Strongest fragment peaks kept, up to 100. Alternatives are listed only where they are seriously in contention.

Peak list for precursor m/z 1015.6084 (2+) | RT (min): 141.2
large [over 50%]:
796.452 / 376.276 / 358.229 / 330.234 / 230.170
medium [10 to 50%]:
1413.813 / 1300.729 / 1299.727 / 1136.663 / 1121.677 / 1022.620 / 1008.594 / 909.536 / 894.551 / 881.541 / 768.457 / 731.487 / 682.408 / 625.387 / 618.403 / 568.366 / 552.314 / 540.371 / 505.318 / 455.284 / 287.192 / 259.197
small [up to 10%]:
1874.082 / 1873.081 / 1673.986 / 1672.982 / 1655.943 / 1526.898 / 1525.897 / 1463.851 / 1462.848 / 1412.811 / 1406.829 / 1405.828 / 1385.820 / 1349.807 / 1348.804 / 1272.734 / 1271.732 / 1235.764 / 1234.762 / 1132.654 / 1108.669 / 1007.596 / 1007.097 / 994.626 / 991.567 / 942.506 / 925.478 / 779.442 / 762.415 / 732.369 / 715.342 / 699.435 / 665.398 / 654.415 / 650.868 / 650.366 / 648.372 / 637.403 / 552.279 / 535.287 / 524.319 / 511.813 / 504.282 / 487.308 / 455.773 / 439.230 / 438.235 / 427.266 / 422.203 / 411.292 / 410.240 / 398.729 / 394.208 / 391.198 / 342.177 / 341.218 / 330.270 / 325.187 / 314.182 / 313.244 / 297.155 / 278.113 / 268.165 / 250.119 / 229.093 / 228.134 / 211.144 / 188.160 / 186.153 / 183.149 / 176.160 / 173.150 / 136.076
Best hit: (+229.16)-GAPIGGNILNYLLEK(+229.16)
Posterior probability: 0.99
Modified residues: a TMT 6/10/11-plex tag on the N-terminus and a TMT 6/10/11-plex tag on K15 | Elemental formula: C88[13C]8H158N20[15N]2O25 | Calculated mass: 2029.1978 Da | Share of listed intensity explained: 88% | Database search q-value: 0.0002 | Order not fixed by the main ion series: none
Ion assignments:
136.08 → imm(Y)
183.15 → int PI-CO
211.14 → int PI
228.13 → int NI
229.09 → int GGN
230.17 → intact tag
250.12 → int NY-CO
259.20 → a1
268.17 → int PIG
278.11 → int NY
287.19 → b1
325.19 → int PIGG
330.23 → a2
341.22 → int NIL
342.18 → int IGGN
358.23 → b2
376.28 → y1
391.20 → int LNY
439.23 → int PIGGN
455.28 → b3
487.31 → y2-H2O
504.28 → int ILNY
505.32 → y2
540.37 → a4
552.31 → int PIGGNI
568.37 → b4
618.40 → y3
625.39 → b5
654.42 → a6
682.41 → b6
731.49 → y4
768.46 → a7
796.45 → b7
881.54 → a8
894.55 → y5
909.54 → b8
991.57 → y6-NH3
994.63 → a9
1007.10 → prec-NH3++
1007.60 → prec-NH3++ 13C
1008.59 → y6
1022.62 → b9
1108.67 → a10
1121.68 → y7
1136.66 → b10
1234.76 → y8
1235.76 → y8 13C
1271.73 → a11
1272.73 → a11 13C
1299.73 → b11
1300.73 → b11 13C
1348.80 → y9
1349.81 → y9 13C
1405.83 → y10
1406.83 → y10 13C
1412.81 → b12
1413.81 → b12 13C
1462.85 → y11
1463.85 → y11 13C
1525.90 → b13
1655.94 → y13-NH3
1672.98 → y13
1673.99 → y13 13C

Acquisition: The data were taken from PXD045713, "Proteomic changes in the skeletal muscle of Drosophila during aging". Taxonomy: Drosophila melanogaster. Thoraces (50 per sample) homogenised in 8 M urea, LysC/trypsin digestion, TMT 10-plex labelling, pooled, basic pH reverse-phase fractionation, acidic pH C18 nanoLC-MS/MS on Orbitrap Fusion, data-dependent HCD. Sample details: run type: fraction series; strain: w1118; material: thorax (skeletal muscle), male; mixed conditions: age 1 week and 8 weeks; fraction: 13. Peptides were generated by digestion with trypsin. Measured on Orbitrap Fusion (HCD).